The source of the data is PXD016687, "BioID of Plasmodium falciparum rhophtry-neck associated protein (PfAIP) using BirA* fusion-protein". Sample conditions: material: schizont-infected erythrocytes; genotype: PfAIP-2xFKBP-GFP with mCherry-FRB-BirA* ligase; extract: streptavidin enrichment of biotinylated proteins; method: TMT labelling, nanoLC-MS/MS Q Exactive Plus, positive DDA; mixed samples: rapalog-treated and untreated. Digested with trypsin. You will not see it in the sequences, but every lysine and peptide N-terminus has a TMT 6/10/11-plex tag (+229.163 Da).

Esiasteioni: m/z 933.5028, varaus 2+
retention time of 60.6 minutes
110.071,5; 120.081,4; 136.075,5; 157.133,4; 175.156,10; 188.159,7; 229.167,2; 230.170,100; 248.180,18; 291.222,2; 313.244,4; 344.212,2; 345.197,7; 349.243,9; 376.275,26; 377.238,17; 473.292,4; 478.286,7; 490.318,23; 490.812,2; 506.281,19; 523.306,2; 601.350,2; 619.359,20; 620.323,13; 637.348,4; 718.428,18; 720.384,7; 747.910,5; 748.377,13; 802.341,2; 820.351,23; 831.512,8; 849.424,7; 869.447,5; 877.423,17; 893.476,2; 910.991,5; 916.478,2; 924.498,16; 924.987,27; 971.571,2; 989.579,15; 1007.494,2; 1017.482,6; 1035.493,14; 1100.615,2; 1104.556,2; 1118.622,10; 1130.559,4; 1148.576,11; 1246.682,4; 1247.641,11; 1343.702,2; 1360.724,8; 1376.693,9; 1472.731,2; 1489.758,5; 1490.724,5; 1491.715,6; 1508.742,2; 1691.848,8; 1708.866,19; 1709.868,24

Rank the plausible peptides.
FENQEGTIVENK - 99%

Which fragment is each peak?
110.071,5 ?; 120.081,4 imm. F; 136.075,5 ?; 157.133,4 ?; 175.156,10 ?; 188.159,7 ?; 229.167,2 ?; 230.170,100 tag ion; 248.180,18 ?; 291.222,2 ?; 313.244,4 ?; 344.212,2 ?; 345.197,7 ?; 349.243,9 a1+; 376.275,26 y1+; 377.238,17 b1+; 473.292,4 y2-NH3+; 478.286,7 a2+; 490.318,23 y2+; 490.812,2 ?; 506.281,19 b2+; 523.306,2 ?; 601.350,2 y3-H2O+; 619.359,20 y3+; 620.323,13 b3+; 637.348,4 ?; 718.428,18 y4+; 720.384,7 a4+; 747.910,5 ?; 748.377,13 b4+; 802.341,2 ?; 820.351,23 ?; 831.512,8 y5+; 849.424,7 a5+; 869.447,5 ?; 877.423,17 b5+; 893.476,2 ?; 910.991,5 ?; 916.478,2 ?; 924.498,16 precursor-H2O++; 924.987,27 precursor-NH3++; 971.571,2 y7-H2O+; 989.579,15 y7+; 1007.494,2 a7+; 1017.482,6 b7-H2O+; 1035.493,14 b7+; 1100.615,2 y8-H2O+; 1104.556,2 ?; 1118.622,10 y8+; 1130.559,4 b8-H2O+; 1148.576,11 b8+; 1246.682,4 y9+; 1247.641,11 b9+; 1343.702,2 y10-NH3+; 1360.724,8 y10+; 1376.693,9 b10+; 1472.731,2 b11-H2O+; 1489.758,5 y11+; 1490.724,5 b11+; 1491.715,6 b11+ 13C; 1508.742,2 ?; 1691.848,8 ?; 1708.866,19 ?; 1709.868,24 ?

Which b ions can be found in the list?
b1, b2, b3, b4, b5, b7, b8, b9, b10 and b11.

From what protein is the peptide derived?
Sarcalumenin/eps15 homolog (PAST-1, O96909), residues 408 to 419.

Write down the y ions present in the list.
y1, y2, y3, y4, y5, y7, y8, y9, y10 and y11.